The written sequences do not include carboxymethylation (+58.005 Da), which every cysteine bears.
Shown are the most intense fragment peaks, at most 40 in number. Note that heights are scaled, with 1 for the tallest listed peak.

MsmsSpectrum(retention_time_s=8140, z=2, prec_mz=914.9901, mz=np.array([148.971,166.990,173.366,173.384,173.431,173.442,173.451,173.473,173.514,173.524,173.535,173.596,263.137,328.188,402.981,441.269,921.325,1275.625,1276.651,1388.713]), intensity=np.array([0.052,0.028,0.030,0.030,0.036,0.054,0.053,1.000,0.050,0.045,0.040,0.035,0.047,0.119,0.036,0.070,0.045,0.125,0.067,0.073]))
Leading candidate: DVLILGGGDGGILCEIVK
Match probability: 60%
Could also be: another sequence or form 40%
Precursor neutral mass: 1827.966 Da
Fragment annotation:
| m/z | ion |
|---|---|
| 328.188 | b3 |
| 441.269 | b4 |
| 1275.625 | y13 |
| 1388.713 | y14 |

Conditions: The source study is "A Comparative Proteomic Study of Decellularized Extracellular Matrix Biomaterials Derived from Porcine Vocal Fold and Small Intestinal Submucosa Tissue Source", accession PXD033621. Species of origin: Sus scrofa. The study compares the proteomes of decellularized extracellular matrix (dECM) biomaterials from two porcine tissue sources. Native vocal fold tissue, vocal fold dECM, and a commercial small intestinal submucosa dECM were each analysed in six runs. Conditions of this sample: material: vocal fold; treatment: native (not decellularized). The protease used was trypsin. Measurements were performed with Orbitrap Fusion as the instrument.